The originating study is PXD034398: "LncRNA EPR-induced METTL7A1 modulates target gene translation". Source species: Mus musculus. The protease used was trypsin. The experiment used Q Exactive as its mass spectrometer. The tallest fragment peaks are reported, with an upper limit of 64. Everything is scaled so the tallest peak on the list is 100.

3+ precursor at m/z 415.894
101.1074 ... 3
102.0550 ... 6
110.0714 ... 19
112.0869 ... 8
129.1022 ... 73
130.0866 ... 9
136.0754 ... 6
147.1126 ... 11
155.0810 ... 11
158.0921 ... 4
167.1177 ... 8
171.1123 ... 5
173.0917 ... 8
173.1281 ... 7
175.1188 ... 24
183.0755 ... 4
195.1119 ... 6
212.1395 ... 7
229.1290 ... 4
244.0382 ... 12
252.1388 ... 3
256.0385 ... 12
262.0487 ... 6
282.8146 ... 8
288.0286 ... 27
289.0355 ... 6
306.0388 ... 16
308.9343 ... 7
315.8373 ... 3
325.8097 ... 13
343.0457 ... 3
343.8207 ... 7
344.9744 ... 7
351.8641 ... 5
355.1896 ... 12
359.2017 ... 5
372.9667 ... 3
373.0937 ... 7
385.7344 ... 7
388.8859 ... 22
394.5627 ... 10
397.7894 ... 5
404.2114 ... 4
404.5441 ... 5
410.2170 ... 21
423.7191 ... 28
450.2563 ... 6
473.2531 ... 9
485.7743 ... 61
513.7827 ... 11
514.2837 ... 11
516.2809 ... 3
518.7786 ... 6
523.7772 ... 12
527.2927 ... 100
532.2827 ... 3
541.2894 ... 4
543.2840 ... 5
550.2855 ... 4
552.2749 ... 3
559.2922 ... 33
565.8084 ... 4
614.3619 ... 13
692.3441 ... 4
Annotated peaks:
- 101.1074: a1
- 102.0550: E immonium
- 112.0869: R-NH3 immonium
- 158.0921: y1-NH3
- 175.1188: y1
- 212.1395: b2-CH4SO
- 229.1290: y2-NH3
- 385.7344: y7++
- 394.5627: precursor-CH4SO+++
- 410.2170: precursor-NH3+++
- 450.2563: y8++
- 485.7743: y9++
- 527.2927: y10-CH4SO++
- 550.2855: y10-H2O++
- 559.2922: y10++
- 614.3619: y6
Likeliest peptide: KM[Oxidation]AERPTAVAR
ID confidence: 99%
PTMs: oxidation on M2; Calculated mass: 1244.6659 Da; Share of listed intensity explained: 40%; Source protein: Anillin (Anln, Q8K298); Protein positions: 22-32; Taxon: Mus musculus; Measured neutral mass: 1244.660 Da; Stretches of unproven order: P6-A10